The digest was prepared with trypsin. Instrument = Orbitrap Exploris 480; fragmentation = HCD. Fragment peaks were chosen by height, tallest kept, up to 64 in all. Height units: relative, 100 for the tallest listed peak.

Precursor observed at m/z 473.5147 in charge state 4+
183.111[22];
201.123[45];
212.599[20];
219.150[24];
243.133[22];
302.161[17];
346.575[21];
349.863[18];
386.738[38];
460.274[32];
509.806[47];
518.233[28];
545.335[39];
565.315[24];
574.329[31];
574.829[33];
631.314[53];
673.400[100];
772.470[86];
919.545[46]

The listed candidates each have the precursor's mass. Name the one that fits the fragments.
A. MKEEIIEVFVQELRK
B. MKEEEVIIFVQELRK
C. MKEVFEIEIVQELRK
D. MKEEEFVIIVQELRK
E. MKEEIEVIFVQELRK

Final answer: A, MKEEIIEVFVQELRK. The matched b and y ions number 10 for A, 7 for B, 4 for C, 5 for D and 8 for E.

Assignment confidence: confident, 99%
Interpreted peaks: 243.133 = internal EI; 386.738 = y(6)^2; 460.274 = y(7)^2; 509.806 = y(8)^2; 518.233 = b(4); 545.335 = y(4); 574.329 = y(9)^2; 574.829 = y(9)^2 M+1; 631.314 = b(5); 673.400 = y(5); 772.470 = y(6); 919.545 = y(7)